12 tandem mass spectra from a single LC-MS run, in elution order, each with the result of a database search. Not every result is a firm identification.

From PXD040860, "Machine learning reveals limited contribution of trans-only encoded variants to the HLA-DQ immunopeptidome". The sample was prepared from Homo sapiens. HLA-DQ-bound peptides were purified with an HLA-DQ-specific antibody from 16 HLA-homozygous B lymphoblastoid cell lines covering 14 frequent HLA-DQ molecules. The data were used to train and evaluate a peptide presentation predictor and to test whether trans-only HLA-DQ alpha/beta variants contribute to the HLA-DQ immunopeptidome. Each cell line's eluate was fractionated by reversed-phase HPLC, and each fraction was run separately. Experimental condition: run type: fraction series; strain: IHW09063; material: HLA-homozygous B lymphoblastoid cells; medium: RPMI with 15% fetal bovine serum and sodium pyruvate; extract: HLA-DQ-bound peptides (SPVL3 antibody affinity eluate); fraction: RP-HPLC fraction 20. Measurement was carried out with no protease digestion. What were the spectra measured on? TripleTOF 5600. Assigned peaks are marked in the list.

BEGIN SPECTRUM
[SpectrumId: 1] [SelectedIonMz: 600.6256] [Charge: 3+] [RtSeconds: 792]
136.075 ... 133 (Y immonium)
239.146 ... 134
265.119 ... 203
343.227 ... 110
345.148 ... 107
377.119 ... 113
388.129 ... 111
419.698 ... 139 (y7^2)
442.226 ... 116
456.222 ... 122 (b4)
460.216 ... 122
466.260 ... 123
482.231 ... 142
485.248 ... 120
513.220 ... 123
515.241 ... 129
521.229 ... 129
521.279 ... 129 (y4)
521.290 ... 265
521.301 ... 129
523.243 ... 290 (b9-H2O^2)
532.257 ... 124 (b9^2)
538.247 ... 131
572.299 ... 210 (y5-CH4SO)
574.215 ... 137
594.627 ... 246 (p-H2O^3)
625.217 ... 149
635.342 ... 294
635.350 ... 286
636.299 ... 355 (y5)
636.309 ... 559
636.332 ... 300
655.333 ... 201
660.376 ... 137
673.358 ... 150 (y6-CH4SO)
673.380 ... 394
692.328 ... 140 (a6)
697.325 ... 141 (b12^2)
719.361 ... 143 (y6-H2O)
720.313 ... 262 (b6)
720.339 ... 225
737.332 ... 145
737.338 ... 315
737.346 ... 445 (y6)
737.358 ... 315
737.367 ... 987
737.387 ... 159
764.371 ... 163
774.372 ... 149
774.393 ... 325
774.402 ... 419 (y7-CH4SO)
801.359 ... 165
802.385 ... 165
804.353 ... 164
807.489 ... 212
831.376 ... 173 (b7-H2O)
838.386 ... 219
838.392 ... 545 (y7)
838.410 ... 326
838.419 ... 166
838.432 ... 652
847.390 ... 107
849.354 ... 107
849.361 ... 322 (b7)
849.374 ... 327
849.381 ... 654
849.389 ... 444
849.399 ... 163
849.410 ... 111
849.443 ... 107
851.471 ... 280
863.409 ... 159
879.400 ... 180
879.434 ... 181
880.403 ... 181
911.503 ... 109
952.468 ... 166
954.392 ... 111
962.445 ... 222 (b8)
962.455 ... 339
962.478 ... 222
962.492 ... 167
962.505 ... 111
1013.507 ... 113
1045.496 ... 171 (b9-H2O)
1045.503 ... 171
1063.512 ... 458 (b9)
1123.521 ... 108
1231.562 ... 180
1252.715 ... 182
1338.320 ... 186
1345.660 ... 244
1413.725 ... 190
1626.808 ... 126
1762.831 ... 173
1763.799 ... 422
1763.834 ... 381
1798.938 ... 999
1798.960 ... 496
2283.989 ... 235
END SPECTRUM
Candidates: {"DPDKTYELTTDNM(+15.99)LK": "99%"}
Modifications: oxidation on M13

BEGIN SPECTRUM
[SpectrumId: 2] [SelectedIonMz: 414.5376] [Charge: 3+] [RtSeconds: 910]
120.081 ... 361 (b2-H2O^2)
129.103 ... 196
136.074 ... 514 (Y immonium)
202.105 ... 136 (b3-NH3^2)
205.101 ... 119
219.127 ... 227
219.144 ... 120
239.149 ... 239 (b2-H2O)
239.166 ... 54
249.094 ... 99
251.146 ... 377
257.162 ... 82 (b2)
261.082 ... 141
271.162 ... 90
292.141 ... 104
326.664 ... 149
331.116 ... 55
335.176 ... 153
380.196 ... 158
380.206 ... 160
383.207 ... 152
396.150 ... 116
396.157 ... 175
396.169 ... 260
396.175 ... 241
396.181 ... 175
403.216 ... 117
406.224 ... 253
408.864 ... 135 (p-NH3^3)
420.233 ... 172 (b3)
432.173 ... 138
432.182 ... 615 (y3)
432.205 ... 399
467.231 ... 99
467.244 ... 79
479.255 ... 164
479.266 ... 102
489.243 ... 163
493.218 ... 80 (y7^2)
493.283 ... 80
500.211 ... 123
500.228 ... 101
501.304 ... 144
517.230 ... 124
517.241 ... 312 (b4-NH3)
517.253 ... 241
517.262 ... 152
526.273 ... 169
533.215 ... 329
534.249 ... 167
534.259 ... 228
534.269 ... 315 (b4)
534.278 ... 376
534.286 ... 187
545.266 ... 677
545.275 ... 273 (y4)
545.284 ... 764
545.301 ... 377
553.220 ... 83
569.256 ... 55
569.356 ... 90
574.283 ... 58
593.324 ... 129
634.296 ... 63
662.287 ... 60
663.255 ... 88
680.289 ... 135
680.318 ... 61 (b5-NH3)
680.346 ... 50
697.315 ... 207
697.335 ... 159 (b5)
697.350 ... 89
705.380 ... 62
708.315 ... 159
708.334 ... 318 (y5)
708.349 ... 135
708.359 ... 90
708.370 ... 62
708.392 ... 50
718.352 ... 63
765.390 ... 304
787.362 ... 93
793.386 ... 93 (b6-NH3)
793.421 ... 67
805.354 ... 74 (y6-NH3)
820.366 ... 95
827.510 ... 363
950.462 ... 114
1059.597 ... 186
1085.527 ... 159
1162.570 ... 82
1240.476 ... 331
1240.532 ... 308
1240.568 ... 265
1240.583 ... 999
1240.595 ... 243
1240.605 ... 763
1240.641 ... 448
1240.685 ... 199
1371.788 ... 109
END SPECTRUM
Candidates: {"KQYNYLHEF": "99%"}
Modifications: none

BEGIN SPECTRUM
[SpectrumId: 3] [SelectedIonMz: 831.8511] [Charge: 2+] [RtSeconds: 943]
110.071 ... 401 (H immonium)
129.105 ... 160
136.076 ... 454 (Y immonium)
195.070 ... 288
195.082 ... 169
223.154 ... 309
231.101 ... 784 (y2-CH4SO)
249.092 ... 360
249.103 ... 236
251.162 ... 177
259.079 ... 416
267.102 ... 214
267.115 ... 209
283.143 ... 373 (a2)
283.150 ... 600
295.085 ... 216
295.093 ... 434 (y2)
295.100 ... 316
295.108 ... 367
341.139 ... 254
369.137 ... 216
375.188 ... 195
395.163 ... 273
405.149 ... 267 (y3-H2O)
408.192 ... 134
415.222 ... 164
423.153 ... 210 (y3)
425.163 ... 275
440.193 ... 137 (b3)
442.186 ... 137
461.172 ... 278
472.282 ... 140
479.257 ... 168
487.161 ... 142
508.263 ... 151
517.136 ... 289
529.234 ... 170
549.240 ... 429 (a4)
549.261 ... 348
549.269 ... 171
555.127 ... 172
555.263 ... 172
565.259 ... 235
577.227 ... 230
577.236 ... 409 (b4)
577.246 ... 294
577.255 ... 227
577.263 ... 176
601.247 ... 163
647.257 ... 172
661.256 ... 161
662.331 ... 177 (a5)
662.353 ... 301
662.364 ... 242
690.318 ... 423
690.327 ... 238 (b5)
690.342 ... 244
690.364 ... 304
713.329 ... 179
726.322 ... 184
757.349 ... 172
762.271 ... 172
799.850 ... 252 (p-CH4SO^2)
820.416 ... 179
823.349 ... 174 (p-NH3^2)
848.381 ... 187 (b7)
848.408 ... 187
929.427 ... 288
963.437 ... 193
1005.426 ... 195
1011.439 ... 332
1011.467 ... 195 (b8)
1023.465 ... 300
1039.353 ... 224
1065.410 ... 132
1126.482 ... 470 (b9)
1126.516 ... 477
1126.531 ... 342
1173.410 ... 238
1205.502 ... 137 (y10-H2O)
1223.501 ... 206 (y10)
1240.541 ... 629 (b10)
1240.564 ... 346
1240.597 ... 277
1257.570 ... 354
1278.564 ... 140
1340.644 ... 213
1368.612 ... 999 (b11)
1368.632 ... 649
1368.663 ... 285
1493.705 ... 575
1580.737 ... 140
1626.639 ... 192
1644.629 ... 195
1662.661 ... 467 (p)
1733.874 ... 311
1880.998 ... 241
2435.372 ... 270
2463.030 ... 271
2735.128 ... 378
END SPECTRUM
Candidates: {"YFEHIGTYDNQM(+15.99)E": "99%"}
Modifications: oxidation on M12

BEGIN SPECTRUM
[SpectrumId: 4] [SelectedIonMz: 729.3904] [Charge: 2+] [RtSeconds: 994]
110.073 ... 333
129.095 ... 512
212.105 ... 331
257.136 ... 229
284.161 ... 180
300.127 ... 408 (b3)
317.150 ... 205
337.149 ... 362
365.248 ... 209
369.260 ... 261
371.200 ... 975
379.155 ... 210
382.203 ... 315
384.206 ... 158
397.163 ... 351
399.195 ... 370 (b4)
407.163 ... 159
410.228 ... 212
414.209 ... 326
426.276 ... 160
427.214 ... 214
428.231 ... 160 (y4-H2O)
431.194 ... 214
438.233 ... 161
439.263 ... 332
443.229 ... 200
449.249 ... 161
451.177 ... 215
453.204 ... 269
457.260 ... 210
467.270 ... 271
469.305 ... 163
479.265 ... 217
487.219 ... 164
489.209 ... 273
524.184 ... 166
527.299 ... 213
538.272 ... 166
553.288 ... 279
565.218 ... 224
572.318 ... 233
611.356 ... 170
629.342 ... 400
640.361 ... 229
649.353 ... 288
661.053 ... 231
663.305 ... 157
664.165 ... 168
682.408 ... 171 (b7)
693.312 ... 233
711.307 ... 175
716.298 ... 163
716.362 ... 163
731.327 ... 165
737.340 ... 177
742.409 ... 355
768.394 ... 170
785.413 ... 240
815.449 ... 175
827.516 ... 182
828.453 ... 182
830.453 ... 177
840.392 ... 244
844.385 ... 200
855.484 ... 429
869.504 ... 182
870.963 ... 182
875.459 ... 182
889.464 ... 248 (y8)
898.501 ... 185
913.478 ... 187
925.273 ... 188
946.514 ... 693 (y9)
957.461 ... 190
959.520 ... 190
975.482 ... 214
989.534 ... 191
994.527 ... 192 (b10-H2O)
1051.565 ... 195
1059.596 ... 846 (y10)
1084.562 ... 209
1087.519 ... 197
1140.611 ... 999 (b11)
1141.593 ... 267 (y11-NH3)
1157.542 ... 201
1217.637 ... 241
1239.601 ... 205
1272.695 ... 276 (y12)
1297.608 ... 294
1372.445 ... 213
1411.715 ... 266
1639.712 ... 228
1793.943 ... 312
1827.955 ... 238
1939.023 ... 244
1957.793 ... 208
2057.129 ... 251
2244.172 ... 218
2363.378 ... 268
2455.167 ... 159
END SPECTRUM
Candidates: {"GQNVIGLKDSQIAD": "99%"}
Modifications: none

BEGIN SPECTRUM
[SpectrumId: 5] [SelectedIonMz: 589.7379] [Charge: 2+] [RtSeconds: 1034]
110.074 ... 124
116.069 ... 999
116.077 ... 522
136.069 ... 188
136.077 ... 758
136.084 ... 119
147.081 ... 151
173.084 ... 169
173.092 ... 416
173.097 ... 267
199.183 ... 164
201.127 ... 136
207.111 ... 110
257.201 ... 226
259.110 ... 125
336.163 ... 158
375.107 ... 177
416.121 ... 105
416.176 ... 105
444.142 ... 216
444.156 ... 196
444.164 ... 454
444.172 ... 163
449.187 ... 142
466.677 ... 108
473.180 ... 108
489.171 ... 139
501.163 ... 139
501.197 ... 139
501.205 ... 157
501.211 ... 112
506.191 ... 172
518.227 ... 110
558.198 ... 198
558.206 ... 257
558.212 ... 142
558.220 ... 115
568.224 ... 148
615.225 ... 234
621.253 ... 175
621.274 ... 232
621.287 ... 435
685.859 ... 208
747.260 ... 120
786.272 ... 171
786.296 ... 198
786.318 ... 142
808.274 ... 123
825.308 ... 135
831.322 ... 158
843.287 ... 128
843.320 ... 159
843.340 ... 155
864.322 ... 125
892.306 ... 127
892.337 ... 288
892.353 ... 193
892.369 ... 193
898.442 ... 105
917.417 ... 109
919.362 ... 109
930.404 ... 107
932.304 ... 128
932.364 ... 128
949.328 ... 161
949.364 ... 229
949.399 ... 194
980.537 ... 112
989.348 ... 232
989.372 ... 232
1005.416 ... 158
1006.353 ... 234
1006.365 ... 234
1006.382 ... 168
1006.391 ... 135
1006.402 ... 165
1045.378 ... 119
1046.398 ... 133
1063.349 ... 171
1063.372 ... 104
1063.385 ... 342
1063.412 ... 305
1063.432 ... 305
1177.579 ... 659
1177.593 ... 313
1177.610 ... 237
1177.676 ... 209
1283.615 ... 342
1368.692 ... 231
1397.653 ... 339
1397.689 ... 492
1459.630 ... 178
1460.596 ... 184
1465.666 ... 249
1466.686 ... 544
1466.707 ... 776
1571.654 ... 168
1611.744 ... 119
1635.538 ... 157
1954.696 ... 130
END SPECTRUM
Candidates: unknown

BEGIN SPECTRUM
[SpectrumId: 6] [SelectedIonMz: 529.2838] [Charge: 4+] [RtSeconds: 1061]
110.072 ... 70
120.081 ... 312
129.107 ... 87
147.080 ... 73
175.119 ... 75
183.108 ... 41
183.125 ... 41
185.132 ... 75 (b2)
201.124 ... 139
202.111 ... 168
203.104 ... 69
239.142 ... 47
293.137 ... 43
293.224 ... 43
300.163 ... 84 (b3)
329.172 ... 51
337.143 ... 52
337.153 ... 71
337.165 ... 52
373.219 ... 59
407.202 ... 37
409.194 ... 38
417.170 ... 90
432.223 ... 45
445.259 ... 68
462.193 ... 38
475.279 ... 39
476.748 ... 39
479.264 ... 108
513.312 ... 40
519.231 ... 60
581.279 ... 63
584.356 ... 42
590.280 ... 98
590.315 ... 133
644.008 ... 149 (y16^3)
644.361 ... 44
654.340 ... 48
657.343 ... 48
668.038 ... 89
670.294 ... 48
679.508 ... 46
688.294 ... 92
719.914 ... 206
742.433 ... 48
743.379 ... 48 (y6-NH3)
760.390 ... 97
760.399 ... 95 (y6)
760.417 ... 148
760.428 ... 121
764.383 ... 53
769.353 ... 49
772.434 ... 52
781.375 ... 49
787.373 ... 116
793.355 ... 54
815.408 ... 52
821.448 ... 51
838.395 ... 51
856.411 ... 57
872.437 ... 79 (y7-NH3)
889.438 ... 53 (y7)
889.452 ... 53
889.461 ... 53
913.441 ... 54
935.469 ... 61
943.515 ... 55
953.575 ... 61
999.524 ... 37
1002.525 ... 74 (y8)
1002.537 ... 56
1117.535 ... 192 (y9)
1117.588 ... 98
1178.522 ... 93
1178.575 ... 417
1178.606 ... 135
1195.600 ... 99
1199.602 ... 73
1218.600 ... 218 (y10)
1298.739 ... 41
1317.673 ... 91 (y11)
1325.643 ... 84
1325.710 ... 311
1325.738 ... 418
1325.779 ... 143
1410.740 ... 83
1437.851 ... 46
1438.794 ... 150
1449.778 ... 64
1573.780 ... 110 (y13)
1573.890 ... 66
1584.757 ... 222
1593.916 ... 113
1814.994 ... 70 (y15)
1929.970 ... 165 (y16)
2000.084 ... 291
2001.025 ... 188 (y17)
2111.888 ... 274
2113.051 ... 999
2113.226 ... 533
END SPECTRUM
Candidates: {"LADLQKQVTDLEAEREQK": "99%"}
Modifications: none

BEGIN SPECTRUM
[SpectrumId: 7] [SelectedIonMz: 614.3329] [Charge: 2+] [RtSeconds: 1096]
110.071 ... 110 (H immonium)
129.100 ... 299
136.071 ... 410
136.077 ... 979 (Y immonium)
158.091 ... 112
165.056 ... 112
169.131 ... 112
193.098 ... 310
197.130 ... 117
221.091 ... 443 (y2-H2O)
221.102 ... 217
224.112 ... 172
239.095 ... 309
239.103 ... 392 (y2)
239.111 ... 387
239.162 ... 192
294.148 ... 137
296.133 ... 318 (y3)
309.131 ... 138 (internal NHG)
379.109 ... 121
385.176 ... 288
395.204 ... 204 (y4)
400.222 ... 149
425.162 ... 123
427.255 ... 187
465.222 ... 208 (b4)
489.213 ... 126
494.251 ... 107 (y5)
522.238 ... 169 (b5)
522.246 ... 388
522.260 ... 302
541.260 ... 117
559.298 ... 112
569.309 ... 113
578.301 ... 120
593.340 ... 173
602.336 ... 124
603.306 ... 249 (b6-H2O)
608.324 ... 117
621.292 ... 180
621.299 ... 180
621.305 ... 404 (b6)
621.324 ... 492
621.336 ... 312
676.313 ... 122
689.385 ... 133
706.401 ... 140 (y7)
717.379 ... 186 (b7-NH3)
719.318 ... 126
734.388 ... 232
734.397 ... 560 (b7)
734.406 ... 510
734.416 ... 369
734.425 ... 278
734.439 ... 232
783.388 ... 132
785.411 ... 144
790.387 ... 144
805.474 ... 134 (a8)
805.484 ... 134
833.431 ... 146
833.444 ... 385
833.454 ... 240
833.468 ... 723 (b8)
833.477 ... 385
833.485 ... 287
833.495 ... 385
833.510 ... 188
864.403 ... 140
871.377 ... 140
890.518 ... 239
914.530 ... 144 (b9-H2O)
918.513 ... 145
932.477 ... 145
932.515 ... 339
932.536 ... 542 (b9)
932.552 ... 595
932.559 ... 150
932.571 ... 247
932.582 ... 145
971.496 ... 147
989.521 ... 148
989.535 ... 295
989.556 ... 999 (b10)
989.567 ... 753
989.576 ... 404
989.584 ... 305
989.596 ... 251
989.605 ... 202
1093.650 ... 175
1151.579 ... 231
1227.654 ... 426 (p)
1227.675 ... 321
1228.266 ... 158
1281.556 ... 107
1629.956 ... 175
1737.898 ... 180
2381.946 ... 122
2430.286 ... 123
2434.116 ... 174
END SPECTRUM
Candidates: {"NVNHGVLVVGYG": "99%"}
Modifications: none

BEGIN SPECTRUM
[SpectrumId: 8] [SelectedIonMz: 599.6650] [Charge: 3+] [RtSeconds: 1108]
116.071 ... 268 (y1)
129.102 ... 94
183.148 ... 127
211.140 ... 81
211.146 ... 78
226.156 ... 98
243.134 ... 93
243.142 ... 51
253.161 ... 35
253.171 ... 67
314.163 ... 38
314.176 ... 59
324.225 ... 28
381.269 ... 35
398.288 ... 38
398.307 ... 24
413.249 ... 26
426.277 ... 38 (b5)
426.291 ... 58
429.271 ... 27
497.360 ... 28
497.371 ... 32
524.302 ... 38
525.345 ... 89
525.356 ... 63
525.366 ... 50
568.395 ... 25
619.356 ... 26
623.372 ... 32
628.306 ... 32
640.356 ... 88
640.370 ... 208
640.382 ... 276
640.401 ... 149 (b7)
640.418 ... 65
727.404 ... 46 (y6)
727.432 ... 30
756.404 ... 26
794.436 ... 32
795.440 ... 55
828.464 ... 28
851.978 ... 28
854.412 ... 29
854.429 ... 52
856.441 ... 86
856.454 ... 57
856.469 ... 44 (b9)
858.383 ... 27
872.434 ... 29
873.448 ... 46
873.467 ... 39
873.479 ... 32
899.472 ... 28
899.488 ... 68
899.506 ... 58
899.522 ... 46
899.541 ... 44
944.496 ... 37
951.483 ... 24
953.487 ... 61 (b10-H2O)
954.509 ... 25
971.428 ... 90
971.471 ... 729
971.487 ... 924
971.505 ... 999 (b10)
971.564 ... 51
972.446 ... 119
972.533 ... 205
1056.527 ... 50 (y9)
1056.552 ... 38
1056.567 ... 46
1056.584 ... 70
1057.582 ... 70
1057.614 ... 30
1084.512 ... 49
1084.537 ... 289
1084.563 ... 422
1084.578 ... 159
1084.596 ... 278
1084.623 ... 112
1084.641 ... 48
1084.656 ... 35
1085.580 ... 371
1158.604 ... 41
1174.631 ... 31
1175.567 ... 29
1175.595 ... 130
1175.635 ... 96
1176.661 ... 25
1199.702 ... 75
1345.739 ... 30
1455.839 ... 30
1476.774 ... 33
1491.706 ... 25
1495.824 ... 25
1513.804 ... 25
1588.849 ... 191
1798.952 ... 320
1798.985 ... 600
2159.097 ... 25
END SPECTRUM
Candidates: {"AVVVGTITDDVRVQEVP": "85%"}
Modifications: none

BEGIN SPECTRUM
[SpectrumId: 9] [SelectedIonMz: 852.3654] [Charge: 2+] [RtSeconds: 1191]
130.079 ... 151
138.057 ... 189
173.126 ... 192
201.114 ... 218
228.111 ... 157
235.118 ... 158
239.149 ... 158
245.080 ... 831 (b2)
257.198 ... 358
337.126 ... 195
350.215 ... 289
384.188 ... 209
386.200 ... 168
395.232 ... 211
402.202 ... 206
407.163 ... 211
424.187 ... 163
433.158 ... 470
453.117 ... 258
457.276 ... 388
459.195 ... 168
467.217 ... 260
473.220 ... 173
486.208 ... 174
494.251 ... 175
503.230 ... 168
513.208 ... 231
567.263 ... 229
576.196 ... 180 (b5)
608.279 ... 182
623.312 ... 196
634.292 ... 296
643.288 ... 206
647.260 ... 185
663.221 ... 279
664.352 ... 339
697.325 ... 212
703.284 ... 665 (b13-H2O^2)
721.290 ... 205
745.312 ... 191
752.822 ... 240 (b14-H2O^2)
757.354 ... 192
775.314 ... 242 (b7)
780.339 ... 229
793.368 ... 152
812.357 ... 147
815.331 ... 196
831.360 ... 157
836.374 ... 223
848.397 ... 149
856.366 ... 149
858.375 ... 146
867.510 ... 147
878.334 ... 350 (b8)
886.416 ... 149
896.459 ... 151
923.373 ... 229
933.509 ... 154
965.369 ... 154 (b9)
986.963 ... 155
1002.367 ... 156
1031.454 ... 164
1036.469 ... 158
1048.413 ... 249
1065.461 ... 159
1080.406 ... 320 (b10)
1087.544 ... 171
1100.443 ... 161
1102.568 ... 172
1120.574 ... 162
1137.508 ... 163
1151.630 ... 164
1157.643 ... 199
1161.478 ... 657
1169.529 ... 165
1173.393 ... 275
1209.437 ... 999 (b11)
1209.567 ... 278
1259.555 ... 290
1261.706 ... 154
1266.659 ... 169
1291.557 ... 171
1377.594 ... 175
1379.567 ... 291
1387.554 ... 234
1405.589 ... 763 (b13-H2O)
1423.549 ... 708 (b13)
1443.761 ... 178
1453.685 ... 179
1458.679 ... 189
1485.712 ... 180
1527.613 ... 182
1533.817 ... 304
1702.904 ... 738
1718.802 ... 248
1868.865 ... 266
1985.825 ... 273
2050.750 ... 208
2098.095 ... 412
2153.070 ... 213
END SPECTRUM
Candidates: {"DESDEKACSDELTVY": "90%"}
Modifications: none

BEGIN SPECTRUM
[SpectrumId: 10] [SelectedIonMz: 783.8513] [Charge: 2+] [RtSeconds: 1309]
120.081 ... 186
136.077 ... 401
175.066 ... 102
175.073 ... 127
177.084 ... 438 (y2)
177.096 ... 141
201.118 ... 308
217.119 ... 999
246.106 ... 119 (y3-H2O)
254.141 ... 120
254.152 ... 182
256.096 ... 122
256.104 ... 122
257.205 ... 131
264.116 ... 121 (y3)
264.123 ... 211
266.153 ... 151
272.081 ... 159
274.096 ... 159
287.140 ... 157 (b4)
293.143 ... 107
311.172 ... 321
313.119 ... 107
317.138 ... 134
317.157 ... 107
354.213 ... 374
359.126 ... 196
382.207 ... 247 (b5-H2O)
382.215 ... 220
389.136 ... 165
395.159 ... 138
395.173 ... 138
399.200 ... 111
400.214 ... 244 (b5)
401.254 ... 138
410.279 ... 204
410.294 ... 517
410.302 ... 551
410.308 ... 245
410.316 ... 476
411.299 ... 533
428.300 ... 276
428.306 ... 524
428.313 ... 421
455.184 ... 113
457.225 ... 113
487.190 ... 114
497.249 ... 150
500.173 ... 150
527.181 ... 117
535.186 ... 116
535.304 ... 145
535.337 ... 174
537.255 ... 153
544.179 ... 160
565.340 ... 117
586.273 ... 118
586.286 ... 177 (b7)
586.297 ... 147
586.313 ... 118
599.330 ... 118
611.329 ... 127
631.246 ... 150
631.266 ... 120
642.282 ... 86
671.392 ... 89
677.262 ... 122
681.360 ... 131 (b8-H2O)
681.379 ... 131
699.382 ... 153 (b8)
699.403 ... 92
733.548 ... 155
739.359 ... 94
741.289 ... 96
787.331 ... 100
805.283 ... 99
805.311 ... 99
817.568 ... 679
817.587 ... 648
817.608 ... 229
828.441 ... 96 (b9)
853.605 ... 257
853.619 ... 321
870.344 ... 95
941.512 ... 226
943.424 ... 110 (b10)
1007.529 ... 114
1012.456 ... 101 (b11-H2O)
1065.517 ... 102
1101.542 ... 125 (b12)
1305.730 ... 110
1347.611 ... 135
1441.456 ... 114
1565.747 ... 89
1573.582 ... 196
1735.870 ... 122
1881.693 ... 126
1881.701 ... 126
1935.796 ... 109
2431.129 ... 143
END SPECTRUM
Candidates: {"AGASLADLEDSADSSSA": "90%"}
Modifications: none

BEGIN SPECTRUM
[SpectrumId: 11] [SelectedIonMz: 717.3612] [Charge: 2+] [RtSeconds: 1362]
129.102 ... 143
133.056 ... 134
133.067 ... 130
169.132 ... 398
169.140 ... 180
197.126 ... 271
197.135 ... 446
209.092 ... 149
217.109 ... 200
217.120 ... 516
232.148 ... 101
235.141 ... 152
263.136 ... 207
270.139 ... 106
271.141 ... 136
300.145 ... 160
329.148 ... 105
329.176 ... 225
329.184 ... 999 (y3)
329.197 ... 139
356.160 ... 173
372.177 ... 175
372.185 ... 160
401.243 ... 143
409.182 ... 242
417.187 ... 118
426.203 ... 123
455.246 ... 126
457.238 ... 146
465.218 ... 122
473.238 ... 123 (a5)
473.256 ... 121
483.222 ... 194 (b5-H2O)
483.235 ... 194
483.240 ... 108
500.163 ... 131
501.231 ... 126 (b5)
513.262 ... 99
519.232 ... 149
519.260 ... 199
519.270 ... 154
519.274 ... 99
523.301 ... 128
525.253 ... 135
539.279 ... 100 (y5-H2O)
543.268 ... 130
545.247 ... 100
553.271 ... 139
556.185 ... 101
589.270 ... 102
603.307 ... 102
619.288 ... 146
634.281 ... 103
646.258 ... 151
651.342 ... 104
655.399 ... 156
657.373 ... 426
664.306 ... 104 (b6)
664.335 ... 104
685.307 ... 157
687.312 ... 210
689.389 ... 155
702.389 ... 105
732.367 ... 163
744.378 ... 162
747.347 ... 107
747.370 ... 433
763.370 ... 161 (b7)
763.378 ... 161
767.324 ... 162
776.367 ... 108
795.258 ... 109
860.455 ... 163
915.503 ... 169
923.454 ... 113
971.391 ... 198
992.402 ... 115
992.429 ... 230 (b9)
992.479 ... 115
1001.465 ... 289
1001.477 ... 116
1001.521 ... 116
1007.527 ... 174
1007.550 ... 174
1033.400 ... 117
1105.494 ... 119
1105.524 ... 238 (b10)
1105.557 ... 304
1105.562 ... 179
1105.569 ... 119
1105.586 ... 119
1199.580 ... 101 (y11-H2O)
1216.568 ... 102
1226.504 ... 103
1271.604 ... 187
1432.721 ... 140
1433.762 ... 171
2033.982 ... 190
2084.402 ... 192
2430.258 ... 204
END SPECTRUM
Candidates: {"ESGQVYVNDLPVN": "90%"}
Modifications: none

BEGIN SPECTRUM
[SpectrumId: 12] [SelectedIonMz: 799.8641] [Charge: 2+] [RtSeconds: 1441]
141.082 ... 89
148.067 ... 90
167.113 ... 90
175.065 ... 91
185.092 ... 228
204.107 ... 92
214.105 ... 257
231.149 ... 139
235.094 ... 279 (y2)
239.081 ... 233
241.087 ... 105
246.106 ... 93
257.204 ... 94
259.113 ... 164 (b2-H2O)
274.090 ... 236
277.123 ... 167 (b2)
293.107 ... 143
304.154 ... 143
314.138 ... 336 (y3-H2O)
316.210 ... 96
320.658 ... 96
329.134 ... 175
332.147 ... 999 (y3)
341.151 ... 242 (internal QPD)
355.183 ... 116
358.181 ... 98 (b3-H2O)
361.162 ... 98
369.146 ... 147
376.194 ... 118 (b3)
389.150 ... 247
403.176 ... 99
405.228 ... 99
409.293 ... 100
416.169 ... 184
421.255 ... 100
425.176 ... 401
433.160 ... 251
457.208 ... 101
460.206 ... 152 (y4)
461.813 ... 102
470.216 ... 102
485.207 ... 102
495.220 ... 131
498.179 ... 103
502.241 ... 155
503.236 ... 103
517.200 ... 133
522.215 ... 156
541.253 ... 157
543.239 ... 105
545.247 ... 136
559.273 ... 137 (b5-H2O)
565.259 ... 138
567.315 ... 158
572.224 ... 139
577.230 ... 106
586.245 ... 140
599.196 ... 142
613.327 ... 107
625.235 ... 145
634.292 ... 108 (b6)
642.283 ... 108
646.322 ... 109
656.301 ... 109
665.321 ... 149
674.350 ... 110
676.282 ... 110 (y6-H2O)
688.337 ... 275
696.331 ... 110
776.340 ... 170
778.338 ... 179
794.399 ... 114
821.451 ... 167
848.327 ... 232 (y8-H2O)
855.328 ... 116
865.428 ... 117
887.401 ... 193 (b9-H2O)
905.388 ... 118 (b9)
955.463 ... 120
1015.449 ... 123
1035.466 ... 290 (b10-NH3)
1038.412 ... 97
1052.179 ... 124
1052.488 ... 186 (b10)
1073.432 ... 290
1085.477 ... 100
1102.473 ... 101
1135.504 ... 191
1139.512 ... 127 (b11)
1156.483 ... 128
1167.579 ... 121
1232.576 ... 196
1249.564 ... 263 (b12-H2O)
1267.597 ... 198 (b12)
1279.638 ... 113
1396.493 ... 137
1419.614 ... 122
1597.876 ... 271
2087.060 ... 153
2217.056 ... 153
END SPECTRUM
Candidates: {"EFVNSGVGDFSQPDT": "99%"}
Modifications: none